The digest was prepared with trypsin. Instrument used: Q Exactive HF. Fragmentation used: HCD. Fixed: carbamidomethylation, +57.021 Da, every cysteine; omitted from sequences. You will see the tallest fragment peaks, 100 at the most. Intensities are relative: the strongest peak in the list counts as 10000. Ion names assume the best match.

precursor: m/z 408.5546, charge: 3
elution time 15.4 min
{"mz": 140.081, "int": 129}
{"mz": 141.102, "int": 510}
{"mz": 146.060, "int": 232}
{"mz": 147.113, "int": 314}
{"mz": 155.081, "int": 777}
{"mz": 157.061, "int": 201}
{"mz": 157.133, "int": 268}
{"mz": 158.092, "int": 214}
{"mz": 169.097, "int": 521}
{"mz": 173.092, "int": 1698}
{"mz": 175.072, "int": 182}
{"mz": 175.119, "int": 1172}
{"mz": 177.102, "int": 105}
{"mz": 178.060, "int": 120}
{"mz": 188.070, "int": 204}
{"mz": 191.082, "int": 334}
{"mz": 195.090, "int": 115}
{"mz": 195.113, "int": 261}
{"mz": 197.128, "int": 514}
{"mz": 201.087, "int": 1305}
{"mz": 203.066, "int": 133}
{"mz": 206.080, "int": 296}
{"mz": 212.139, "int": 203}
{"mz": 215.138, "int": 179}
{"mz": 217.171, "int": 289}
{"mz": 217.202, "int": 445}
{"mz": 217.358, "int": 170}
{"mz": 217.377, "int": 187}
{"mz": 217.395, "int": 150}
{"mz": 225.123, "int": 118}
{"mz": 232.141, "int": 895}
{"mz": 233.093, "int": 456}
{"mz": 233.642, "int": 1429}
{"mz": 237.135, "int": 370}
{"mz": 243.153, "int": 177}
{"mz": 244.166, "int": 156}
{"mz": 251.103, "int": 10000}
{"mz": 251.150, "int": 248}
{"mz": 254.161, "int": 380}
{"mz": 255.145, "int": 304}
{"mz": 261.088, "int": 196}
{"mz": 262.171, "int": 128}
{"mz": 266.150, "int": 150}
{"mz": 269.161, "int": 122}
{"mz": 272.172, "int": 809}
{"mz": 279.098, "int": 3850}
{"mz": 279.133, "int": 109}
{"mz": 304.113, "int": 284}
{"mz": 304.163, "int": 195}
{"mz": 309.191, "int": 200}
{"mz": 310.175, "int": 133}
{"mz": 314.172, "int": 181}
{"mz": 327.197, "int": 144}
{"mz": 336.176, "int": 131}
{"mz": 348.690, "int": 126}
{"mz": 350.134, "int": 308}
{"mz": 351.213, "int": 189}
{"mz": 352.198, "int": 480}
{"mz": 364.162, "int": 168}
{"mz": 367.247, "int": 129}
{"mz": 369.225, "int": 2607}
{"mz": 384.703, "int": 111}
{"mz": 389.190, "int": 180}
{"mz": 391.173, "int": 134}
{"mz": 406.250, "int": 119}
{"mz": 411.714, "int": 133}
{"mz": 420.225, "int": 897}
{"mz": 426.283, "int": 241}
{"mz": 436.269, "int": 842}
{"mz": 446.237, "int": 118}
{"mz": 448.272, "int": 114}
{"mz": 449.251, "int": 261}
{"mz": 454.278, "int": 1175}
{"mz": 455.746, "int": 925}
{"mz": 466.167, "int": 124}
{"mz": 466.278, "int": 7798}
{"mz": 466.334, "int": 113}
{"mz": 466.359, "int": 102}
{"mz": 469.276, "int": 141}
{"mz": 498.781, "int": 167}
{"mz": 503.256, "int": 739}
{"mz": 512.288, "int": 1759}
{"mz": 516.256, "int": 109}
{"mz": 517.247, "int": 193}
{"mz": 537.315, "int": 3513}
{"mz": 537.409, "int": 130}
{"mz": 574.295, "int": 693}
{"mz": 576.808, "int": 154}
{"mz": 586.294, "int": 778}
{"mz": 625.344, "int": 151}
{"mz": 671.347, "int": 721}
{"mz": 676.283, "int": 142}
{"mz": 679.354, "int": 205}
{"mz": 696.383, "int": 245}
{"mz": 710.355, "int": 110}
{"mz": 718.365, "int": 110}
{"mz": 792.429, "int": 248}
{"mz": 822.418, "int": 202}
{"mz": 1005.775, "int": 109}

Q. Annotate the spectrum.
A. y1-NH3 at 158.092, a2 at 173.092, y1 at 175.119, b2 at 201.087, y2 at 232.141, b3 at 314.172, y8-NH3²⁺ at 411.714, y8²⁺ at 420.225, y9²⁺ at 455.746, y10²⁺ at 512.288, y11²⁺ at 576.808, y6 at 586.294, b8 at 792.429, y8-NH3 at 822.418

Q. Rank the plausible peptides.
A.
* AELAPRPGAEGR, probability 99%
Another precursor seems to contribute: RPLSPPAGSSPR/3 at m/z 407.89, with b2 at 254.161, y2 at 272.172, b3 at 367.247, y4 at 446.237, b4 at 454.278, y5 at 503.256, y6 at 574.295, y7 at 671.347